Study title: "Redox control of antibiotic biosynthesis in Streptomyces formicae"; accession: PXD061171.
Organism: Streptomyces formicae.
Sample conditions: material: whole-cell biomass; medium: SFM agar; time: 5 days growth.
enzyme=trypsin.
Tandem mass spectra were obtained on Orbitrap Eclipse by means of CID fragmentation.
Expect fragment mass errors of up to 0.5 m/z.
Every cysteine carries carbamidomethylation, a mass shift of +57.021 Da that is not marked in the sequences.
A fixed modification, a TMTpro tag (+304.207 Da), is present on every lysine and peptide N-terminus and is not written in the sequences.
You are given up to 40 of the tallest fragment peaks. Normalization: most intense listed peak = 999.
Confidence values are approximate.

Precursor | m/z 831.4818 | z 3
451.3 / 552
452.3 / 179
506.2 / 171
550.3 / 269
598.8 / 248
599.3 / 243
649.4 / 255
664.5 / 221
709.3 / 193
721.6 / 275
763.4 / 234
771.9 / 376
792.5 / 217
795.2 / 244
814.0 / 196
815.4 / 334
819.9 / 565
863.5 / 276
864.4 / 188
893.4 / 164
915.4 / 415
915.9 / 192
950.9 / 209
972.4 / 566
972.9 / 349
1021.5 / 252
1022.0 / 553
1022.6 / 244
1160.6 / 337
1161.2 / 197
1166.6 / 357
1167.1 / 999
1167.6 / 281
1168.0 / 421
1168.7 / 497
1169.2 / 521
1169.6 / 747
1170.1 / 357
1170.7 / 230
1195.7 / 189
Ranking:
  KLCSVTGSTSAQNVK (prob. 99%)
Modifications: only the fixed ones | Molecular formula: C88[13C]21H189N23[15N]6O33S | Precursor mass error: -0.6 ppm | Bonds covered: 10 of 14 | Residues the ladder does not order: K1-C3, S4-V5, G7-S8
Ions assigned: y1 at 451.3, y2 at 550.3, y3 at 664.5, y4 at 792.5, y5 at 863.5, y9 at 1195.7, b3²⁺ at 506.2, b5²⁺ at 599.3, b8²⁺ at 721.6, b9²⁺ at 771.9, b10²⁺ at 815.4, b12²⁺ at 915.4, b13²⁺ at 972.4, b14²⁺ at 1022.0, y1 M+1 at 452.3, y5 M+1 at 864.4